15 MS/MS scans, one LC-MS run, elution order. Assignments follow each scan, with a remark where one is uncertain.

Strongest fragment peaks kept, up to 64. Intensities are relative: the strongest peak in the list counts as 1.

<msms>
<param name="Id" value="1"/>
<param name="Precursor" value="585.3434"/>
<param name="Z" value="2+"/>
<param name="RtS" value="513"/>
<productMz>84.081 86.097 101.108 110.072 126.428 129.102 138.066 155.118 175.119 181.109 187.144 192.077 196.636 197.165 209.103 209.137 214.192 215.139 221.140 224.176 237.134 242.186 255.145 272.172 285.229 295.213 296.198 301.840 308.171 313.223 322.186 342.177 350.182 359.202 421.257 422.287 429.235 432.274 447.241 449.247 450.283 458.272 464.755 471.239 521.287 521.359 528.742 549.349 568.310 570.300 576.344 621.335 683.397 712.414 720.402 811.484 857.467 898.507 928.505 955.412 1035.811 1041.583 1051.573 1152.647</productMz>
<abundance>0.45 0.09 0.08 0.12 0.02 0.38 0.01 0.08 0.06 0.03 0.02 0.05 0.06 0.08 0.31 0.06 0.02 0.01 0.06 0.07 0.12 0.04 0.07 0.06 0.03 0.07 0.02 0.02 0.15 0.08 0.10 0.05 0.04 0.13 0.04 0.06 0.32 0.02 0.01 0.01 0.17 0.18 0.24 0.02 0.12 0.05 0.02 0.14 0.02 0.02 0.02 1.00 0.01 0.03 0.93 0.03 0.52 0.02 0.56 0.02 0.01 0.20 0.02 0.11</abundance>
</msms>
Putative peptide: KLAHVYVSPR - 99%
Ion assignments: 175.119 is y1; 272.172 is y2; 359.202 is y3; 458.272 is y4; 621.335 is y5; 720.402 is y6; 857.467 is y7; 429.235 is y7^2+; 928.505 is y8; 464.755 is y8^2+; 1041.583 is y9; 521.287 is y9^2+; 242.186 is b2; 313.223 is b3; 450.283 is b4; 549.349 is b5; 712.414 is b6; 811.484 is b7; 898.507 is b8; 255.145 is y2-17; 342.177 is y3-17; 224.176 is b2-18; 295.213 is b3-18; 296.198 is b3-17; 432.274 is b4-18; 101.108 is a1; 214.192 is a2; 285.229 is a3; 422.287 is a4; 521.359 is a5; 576.344 is parent-18^2+; 181.109 is internal-AH-28; 209.103 is internal-AH; 209.137 is internal-HV-28; 237.134 is internal-HV; 308.171 is internal-AHV; 322.186 is internal-LAH; 421.257 is internal-LAHV; 84.081 is immonium K-17; 86.097 is immonium L/I; 110.072 is immonium H

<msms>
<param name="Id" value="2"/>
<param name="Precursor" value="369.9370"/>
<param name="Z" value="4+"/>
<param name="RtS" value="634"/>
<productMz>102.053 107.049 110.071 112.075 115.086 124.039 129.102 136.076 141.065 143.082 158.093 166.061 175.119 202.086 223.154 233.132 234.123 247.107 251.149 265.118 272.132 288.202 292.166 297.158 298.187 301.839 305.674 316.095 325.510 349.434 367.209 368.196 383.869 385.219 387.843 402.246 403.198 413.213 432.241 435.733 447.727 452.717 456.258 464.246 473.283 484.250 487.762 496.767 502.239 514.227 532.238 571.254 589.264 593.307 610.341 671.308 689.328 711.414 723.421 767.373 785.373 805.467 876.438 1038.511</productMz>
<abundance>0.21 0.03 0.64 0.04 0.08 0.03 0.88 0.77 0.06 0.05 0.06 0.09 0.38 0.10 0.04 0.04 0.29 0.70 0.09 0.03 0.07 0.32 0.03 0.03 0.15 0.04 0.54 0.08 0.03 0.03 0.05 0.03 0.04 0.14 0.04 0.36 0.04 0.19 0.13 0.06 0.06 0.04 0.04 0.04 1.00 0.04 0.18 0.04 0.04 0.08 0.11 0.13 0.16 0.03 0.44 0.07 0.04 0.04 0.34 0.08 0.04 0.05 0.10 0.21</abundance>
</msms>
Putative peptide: EYKEGM[+15.9949]IHANIR - 99%
Ion assignments: 175.119 is y1; 288.202 is y2; 402.246 is y3; 473.283 is y4; 610.341 is y5; 305.674 is y5^2+; 723.421 is y6; 435.733 is y7^2+; 464.246 is y8^2+; 158.093 is y1-17; 385.219 is y3-17; 456.258 is y4-17; 297.158 is y5-17^2+; 1038.511 is y9-18; 403.198 is b3-18; 532.238 is b4-18; 589.264 is b5-18; 102.053 is a1; 265.118 is a2; 223.154 is internal-IH-28; 251.149 is internal-IH; 292.166 is internal-YK; 110.071 is immonium H; 136.076 is immonium Y

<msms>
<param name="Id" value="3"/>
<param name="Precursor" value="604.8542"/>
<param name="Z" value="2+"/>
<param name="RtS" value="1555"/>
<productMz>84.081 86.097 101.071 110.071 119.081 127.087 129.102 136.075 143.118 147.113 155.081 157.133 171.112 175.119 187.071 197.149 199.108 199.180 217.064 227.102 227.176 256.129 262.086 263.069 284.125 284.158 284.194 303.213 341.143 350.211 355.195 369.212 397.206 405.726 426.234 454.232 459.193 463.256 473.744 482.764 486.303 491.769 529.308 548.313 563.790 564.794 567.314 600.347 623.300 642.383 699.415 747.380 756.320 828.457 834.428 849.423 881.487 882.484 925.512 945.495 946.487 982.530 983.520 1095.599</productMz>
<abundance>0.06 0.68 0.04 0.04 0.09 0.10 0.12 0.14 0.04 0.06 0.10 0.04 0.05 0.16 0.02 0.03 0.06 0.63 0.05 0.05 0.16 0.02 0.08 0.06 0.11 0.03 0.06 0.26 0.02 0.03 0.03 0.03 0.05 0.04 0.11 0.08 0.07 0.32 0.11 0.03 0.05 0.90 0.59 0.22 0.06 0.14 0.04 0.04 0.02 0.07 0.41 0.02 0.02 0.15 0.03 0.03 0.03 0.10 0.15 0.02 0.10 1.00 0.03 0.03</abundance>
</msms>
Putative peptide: IIGPEGLPEKR - 99%
Ion assignments: 175.119 is y1; 303.213 is y2; 529.308 is y4; 642.383 is y5; 699.415 is y6; 350.211 is y6^2+; 828.457 is y7; 925.512 is y8; 463.256 is y8^2+; 982.530 is y9; 491.769 is y9^2+; 1095.599 is y10; 548.313 is y10^2+; 227.176 is b2; 284.194 is b3; 567.314 is b6; 405.726 is y7-18^2+; 482.764 is y9-18^2+; 199.180 is a2; 127.087 is internal-GP-28; 143.118 is internal-IG-28; 155.081 is internal-GP; 171.112 is internal-IG; 187.071 is internal-EG; 199.108 is internal-PE-28; 227.102 is internal-PE; 284.125 is internal-GPE; 341.143 is internal-GPEG; 355.195 is internal-PEK; 397.206 is internal-IGPE; 623.300 is internal-PEGLPE; 84.081 is immonium K-17; 86.097 is immonium L/I

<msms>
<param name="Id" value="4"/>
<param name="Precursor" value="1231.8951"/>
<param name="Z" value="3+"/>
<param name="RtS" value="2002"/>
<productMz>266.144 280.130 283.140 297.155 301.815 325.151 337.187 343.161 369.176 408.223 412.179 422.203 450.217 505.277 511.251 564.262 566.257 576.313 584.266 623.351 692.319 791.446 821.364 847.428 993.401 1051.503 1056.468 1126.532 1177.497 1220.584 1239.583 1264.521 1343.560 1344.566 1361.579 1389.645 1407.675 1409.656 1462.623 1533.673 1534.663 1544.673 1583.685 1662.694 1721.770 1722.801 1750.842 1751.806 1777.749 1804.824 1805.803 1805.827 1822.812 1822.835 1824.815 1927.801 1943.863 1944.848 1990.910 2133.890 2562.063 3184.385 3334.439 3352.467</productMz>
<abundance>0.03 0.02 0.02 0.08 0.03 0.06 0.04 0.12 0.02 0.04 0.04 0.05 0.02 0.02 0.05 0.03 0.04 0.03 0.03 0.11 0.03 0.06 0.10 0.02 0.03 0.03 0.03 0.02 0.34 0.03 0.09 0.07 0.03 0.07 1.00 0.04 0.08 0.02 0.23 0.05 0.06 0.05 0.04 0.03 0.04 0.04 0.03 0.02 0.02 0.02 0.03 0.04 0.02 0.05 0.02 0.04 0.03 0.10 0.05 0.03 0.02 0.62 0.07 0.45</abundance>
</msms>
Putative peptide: ENVPAPPAAASKPESDSTPANEATPSPSGDEQNSESK - 90%
Ion assignments: 450.217 is y4; 564.262 is y5; 692.319 is y6; 821.364 is y7; 993.401 is y9; 1177.497 is y11; 1264.521 is y12; 1361.579 is y13; 1462.623 is y14; 1533.673 is y15; 1662.694 is y16; 1944.848 is y19; 343.161 is b3; 511.251 is b5; 847.428 is b9; 1343.560 is y13-18; 1344.566 is y13-17; 1927.801 is y19-17; 1534.663 is y31-18^2+; 1583.685 is y32-17^2+; 3334.439 is y34-17; 325.151 is b3-18; 422.203 is b4-18; 1721.770 is b35-18^2+; 283.140 is internal-PAN; 337.187 is internal-APPA; 369.176 is internal-PSPS; 408.223 is internal-PPAAA; 412.179 is internal-PANE; 505.277 is internal-PAPPAA; 584.266 is internal-PANEAT

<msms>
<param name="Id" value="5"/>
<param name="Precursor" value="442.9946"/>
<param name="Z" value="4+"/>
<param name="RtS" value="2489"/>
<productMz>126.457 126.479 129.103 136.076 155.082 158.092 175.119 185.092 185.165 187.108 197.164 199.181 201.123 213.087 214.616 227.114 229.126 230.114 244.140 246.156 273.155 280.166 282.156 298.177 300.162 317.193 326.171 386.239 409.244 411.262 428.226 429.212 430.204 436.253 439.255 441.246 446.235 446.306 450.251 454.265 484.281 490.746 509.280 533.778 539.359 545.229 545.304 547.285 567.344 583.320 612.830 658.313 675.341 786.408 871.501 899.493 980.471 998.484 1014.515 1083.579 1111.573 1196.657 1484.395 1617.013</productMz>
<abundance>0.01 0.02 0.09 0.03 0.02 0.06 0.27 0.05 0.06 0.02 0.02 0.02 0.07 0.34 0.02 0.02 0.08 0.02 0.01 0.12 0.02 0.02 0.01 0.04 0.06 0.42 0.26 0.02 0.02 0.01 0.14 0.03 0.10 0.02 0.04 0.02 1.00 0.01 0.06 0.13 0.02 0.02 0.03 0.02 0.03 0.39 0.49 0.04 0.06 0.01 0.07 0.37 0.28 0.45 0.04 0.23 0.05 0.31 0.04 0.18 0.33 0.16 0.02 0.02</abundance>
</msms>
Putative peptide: SRADDIKPDILVEAAR - 99%
Ion assignments: 175.119 is y1; 246.156 is y2; 317.193 is y3; 446.235 is y4; 545.304 is y5; 273.155 is y5^2+; 386.239 is y7^2+; 509.280 is y14^3+; 244.140 is b2; 158.092 is b3^2+; 430.204 is b4; 545.229 is b5; 658.313 is b6; 786.408 is b7; 998.484 is b9; 1111.573 is b10; 612.830 is b11^2+; 428.226 is y4-18; 429.212 is y4-17; 214.616 is y4-18^2+; 227.114 is b2-17; 980.471 is b9-18; 490.746 is b9-18^2+; 547.285 is b10-18^2+; 1083.579 is a10; 185.092 is internal-PD-28; 213.087 is internal-PD; 326.171 is internal-PDI; 439.255 is internal-PDIL; 454.265 is internal-DIKP

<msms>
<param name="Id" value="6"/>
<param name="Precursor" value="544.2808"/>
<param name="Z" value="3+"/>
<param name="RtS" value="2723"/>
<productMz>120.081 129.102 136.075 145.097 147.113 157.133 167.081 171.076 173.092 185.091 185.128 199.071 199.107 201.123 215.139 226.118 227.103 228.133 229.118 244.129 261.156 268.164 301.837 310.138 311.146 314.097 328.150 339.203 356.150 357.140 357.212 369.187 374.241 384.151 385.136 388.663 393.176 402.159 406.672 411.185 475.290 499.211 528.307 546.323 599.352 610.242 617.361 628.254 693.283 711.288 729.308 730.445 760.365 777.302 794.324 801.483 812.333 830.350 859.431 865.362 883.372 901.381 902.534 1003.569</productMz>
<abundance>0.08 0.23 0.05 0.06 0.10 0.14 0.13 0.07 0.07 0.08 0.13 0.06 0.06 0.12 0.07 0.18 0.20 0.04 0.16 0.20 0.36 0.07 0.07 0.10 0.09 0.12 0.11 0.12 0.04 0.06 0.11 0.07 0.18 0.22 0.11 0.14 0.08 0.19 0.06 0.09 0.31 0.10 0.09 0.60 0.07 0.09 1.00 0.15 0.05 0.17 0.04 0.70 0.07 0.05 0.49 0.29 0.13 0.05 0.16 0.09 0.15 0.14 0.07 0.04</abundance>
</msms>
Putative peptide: QSDAPETTALAATLNK - 99%
Ion assignments: 147.113 is y1; 261.156 is y2; 374.241 is y3; 475.290 is y4; 546.323 is y5; 617.361 is y6; 730.445 is y7; 801.483 is y8; 902.534 is y9; 1003.569 is y10; 402.159 is b4; 499.211 is b5; 628.254 is b6; 729.308 is b7; 830.350 is b8; 901.381 is b9; 129.102 is y1-18; 244.129 is y2-17; 357.212 is y3-17; 528.307 is y5-18; 599.352 is y6-18; 199.071 is b2-17; 314.097 is b3-17; 384.151 is b4-18; 385.136 is b4-17; 610.242 is b6-18; 711.288 is b7-18; 812.333 is b8-18; 883.372 is b9-18; 145.097 is internal-TA-28; 157.133 is internal-AL-28; 173.092 is internal-TA; 185.128 is internal-AL; 199.107 is internal-PE-28; 215.139 is internal-TL; 227.103 is internal-PE; 228.133 is internal-LN; 310.138 is internal-PET-18; 328.150 is internal-PET

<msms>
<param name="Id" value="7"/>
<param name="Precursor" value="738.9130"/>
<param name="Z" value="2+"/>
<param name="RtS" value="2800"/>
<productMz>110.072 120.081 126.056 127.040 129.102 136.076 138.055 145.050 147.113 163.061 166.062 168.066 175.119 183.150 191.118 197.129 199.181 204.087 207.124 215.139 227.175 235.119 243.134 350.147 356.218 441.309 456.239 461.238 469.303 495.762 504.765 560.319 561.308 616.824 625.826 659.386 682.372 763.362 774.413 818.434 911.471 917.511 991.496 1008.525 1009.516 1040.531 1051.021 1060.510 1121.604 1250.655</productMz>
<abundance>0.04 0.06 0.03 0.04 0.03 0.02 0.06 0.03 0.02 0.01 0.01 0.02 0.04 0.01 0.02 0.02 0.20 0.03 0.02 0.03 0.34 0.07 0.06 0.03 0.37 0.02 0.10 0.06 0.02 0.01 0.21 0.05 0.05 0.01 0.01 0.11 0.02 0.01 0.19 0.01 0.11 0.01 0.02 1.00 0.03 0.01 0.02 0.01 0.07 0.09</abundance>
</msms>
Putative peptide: LLELPHDVVNTAR - 99%
Ion assignments: 175.119 is y1; 560.319 is y5; 659.386 is y6; 774.413 is y7; 911.471 is y8; 456.239 is y8^2+; 1008.525 is y9; 504.765 is y9^2+; 1121.604 is y10; 561.308 is y10^2+; 1250.655 is y11; 625.826 is y11^2+; 682.372 is y12^2+; 227.175 is b2; 356.218 is b3; 469.303 is b4; 818.434 is b7; 917.511 is b8; 991.496 is y9-17; 495.762 is y9-18^2+; 616.824 is y11-18^2+; 199.181 is a2; 441.309 is a4; 207.124 is internal-PH-28; 215.139 is internal-LE-28; 235.119 is internal-PH; 243.134 is internal-LE; 350.147 is internal-PHD; 110.072 is immonium H

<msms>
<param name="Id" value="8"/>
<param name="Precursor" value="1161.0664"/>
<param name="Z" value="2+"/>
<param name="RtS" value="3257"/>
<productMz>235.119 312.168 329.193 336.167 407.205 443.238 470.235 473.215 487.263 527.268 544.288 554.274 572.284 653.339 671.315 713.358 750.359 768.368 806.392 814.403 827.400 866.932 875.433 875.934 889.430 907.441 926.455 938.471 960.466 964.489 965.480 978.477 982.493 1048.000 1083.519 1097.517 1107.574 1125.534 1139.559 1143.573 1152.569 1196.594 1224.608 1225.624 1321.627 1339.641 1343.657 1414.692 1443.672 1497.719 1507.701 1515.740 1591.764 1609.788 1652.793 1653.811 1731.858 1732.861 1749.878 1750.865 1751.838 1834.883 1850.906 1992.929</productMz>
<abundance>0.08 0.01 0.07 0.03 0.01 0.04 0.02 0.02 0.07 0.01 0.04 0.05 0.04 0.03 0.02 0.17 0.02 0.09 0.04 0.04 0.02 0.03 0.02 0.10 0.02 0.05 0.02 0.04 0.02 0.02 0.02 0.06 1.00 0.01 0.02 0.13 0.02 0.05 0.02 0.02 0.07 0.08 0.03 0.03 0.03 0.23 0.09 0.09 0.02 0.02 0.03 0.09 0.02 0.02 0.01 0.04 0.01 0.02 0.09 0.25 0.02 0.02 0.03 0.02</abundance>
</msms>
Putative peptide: GVAGWTPHTAFVDPATPEGTPGR - 99%
Ion assignments: 329.193 is y3; 487.263 is y5; 713.358 is y7; 814.403 is y8; 982.493 is y10; 1097.517 is y11; 1196.594 is y12; 1343.657 is y13; 1414.692 is y14; 1515.740 is y15; 1652.793 is y16; 1749.878 is y17; 875.433 is y17^2+; 1850.906 is y18; 572.284 is b6; 806.392 is b8; 907.441 is b9; 978.477 is b10; 1125.534 is b11; 1224.608 is b12; 1339.641 is b13; 1834.883 is b18; 1992.929 is b20; 312.168 is y3-17; 470.235 is y5-17; 964.489 is y10-18; 965.480 is y10-17; 1497.719 is y15-18; 1731.858 is y17-18; 866.932 is y17-17^2+; 554.274 is b6-18; 889.430 is b9-18; 960.466 is b10-18; 1321.627 is b13-18; 544.288 is a6; 1152.569 is parent-17^2+; 235.119 is internal-PH; 336.167 is internal-TPH; 407.205 is internal-PHTA; 653.339 is internal-PHTAFV; 1732.861 is y17-18 M+1

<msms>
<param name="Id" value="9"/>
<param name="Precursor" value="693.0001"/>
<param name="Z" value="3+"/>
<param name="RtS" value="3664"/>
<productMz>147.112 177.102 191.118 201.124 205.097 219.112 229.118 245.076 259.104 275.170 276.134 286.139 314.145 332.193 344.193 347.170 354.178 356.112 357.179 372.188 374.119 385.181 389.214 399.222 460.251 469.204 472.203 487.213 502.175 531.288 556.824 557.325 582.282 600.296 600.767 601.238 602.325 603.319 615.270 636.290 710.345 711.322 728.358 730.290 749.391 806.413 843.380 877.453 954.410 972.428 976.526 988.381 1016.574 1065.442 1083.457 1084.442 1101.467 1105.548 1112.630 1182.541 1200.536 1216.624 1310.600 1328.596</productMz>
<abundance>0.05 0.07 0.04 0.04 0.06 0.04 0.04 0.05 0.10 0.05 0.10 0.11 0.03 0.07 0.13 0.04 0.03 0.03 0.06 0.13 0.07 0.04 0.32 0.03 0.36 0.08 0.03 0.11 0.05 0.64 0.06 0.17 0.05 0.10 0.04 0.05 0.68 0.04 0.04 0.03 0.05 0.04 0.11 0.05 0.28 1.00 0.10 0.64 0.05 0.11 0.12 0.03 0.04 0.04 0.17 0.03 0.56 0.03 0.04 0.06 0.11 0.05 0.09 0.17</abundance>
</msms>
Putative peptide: SGGGIDLQDEEVAGFAAAGGGAK - 99%
Ion assignments: 147.112 is y1; 275.170 is y3; 332.193 is y4; 389.214 is y5; 460.251 is y6; 531.288 is y7; 602.325 is y8; 749.391 is y9; 806.413 is y10; 877.453 is y11; 976.526 is y12; 1105.548 is y13; 259.104 is b4; 372.188 is b5; 487.213 is b6; 600.296 is b7; 728.358 is b8; 843.380 is b9; 972.428 is b10; 1101.467 is b11; 1200.536 is b12; 1328.596 is b14; 201.124 is y2-17; 354.178 is b5-18; 469.204 is b6-18; 582.282 is b7-18; 710.345 is b8-18; 711.322 is b8-17; 954.410 is b10-18; 1083.457 is b11-18; 1084.442 is b11-17; 1182.541 is b12-18; 1310.600 is b14-18; 344.193 is a5; 177.102 is internal-GF-28; 191.118 is internal-FA-28; 205.097 is internal-GF; 219.112 is internal-FA; 229.118 is internal-ID; 245.076 is internal-DE; 276.134 is internal-AGF; 286.139 is internal-GID; 347.170 is internal-AGFA; 357.179 is internal-DLQ; 374.119 is internal-DEE; 399.222 is internal-GIDL; 472.203 is internal-DLQD; 502.175 is internal-QDEE

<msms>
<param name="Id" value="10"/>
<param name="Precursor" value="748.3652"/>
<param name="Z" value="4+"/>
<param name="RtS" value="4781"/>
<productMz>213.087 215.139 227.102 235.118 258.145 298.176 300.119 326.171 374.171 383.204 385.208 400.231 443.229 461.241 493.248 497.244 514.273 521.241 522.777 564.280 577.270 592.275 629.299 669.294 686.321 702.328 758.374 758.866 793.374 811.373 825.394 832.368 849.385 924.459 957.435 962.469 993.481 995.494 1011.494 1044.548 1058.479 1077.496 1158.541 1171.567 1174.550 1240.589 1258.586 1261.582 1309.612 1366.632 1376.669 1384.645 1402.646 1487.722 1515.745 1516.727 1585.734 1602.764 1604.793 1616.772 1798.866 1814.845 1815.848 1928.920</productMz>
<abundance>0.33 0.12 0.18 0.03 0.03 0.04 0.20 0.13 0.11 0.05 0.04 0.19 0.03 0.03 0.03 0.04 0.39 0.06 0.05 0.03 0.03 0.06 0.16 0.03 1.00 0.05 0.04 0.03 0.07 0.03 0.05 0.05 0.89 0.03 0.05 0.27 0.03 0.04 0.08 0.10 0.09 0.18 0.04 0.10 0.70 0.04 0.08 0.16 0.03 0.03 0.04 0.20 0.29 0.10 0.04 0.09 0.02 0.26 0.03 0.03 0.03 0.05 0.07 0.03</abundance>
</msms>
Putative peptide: LTPEFFAPHMTLSSGISPDLYGDNPQR - 90%
Ion assignments: 400.231 is y3; 514.273 is y4; 629.299 is y5; 686.321 is y6; 849.385 is y7; 962.469 is y8; 1077.496 is y9; 1174.550 is y10; 1261.582 is y11; 215.139 is b2; 1171.567 is b10; 1616.772 is b15; 383.204 is y3-17; 497.244 is y4-17; 669.294 is y6-17; 213.087 is internal-PD; 227.102 is internal-PE; 235.118 is internal-PH; 258.145 is internal-SGI; 298.176 is internal-ISP; 300.119 is internal-SPD; 326.171 is internal-PDL; 374.171 is internal-PEF; 521.241 is internal-PEFF; 592.275 is internal-PEFFA

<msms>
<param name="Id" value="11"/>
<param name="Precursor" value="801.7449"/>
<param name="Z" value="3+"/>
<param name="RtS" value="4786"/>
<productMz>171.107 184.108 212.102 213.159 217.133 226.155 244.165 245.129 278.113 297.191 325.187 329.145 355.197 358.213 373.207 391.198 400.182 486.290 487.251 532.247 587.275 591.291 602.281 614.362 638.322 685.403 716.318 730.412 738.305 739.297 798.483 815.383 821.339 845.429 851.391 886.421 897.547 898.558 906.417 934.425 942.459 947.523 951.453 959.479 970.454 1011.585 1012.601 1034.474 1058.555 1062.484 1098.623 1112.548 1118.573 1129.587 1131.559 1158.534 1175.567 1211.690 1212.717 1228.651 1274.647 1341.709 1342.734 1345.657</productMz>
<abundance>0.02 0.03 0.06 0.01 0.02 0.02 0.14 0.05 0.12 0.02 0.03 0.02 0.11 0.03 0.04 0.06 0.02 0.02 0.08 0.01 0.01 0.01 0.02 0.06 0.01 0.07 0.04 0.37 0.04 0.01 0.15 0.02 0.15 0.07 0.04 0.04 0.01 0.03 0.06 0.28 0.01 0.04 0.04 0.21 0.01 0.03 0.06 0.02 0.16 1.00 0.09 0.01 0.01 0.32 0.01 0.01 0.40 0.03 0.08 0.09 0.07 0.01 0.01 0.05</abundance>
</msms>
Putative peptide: LVNKLEEM[+15.9949]GVHAQPLTTGM[+15.9949]FR - 60%
Ion assignments: 1274.647 is y11; 213.159 is b2; 487.251 is b8^2+; 1129.587 is b10; 1112.548 is b10-17; 959.479 is b18-17^2+
Likely also present: YNILSNVIAPIAASR, 2+, precursor 801.45. Ions: 278.113 is b2; 391.198 is b3; 614.362 is y6; 685.403 is y7; 798.483 is y8; 897.547 is y9; 1098.623 is y11

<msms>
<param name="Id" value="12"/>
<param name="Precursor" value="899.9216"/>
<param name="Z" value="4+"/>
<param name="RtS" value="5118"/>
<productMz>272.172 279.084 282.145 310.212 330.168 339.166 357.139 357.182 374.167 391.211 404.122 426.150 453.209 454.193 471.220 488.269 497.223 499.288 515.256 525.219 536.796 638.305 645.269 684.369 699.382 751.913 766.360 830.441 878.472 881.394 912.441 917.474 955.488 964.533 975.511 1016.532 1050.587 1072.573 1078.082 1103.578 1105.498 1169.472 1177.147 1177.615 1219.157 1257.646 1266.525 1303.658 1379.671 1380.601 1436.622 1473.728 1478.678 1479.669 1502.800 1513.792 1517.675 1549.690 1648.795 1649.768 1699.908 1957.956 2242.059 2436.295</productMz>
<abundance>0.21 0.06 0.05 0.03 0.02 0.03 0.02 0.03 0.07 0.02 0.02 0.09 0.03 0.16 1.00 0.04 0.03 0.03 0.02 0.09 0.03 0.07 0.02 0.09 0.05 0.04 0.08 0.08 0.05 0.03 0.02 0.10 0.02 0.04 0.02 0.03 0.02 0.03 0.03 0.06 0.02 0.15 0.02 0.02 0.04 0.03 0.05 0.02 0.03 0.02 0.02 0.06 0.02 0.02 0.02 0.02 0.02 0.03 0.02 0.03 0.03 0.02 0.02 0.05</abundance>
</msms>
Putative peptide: MM[+15.9949]FVLQDC[+57.0215]QPLVVGGQEYKEDLGTNSGLPPSGN - 50%; else M[+15.9949]MFVLQDC[+57.0215]QPLVVGGQEYKEDLGTNSGLPPSGN - 40%
Too few site-determining ions to place the modification firmly.
Ion assignments, taking the likeliest candidate: 374.167 is y4; 471.220 is y5; 1648.795 is y16; 279.084 is b2; 426.150 is b3; 525.219 is b4; 638.305 is b5; 766.360 is b6; 881.394 is b7; 1169.472 is b9; 1266.525 is b10; 1478.678 is b12; 357.139 is y4-17; 453.209 is y5-18; 454.193 is y5-17; 497.223 is a4; 282.145 is internal-PPS; 310.212 is internal-PLV; 339.166 is internal-PPSG; 404.122 is internal-QDC[+57.0215]; 1479.669 is b12 M+1

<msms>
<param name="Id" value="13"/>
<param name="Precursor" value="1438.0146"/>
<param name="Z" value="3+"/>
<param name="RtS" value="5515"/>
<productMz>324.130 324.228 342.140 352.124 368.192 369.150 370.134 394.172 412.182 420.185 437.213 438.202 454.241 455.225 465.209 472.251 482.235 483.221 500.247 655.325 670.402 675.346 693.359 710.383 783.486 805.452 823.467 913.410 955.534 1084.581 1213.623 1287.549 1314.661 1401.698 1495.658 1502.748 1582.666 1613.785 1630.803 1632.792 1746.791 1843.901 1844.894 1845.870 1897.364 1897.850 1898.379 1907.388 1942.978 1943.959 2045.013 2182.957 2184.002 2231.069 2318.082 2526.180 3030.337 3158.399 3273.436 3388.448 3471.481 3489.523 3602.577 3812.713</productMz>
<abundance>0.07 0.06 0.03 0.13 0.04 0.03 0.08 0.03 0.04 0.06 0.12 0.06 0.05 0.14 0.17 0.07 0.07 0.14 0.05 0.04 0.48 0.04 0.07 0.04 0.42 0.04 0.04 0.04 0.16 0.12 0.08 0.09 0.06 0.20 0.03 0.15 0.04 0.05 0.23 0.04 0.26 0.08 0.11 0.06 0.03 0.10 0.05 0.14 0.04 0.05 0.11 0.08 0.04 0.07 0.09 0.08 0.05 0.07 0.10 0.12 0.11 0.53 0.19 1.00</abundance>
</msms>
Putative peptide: ANGGSLPLITDDEESTADAHSWTVVDQTSTEEGDIPWVIR - 99%
Ion assignments: 670.402 is y5; 783.486 is y6; 955.534 is y8; 1084.581 is y9; 1213.623 is y10; 1314.661 is y11; 1401.698 is y12; 1502.748 is y13; 1630.803 is y14; 1844.894 is y16; 1943.959 is y17; 2045.013 is y18; 2231.069 is y19; 2526.180 is y22; 3158.399 is y28; 3273.436 is y29; 3388.448 is y30; 3489.523 is y31; 3602.577 is y32; 3812.713 is y34; 500.247 is b6; 710.383 is b8; 823.467 is b9; 1613.785 is y14-17; 3471.481 is y31-18; 1897.850 is y34-18^2+; 1898.379 is y34-17^2+; 369.150 is b5-18; 370.134 is b5-17; 482.235 is b6-18; 483.221 is b6-17; 693.359 is b8-17; 805.452 is b9-18; 472.251 is a6; 324.130 is internal-DAH; 324.228 is internal-LPL; 655.325 is internal-PLITDD

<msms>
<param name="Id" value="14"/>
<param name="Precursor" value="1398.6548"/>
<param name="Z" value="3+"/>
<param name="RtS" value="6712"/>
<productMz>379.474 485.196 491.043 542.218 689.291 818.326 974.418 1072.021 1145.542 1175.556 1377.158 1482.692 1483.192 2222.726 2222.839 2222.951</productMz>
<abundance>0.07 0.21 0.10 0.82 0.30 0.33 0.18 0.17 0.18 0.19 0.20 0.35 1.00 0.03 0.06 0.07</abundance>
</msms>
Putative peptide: [-17.0265]-QTSGQGFEGVAADPNTLSYFPAVAIAEASVEEEGQEAERR - 60%
Ion assignments: 485.196 is b5; 542.218 is b6; 689.291 is b7; 818.326 is b8; 974.418 is b10

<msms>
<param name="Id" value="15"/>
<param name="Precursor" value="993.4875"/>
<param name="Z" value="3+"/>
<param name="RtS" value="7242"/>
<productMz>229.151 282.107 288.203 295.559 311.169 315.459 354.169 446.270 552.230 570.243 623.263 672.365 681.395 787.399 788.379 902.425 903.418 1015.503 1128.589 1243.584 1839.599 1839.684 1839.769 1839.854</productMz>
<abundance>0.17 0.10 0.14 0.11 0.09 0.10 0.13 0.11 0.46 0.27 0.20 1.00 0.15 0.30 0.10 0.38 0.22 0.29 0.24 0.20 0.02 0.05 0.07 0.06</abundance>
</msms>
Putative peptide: [-17.0265]-QLEDTAGPVNITVIDADDLLDDPEGTLR - 90%
Ion assignments: 288.203 is y2; 446.270 is y4; 672.365 is y6; 787.399 is y7; 902.425 is y8; 1015.503 is y9; 1128.589 is y10; 354.169 is b3; 570.243 is b5; 552.230 is b5-18; 623.263 is b6-18

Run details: The sample analysed here came from Sordaria macrospora. Experimental condition: strain: R19027 (wild type); genotype: wild type; genome: PRJNA391581; material: mycelium; time: 7 days; medium: BMM liquid medium; method: trypsin digestion, pH 8. Peptides were produced with trypsin as the protease.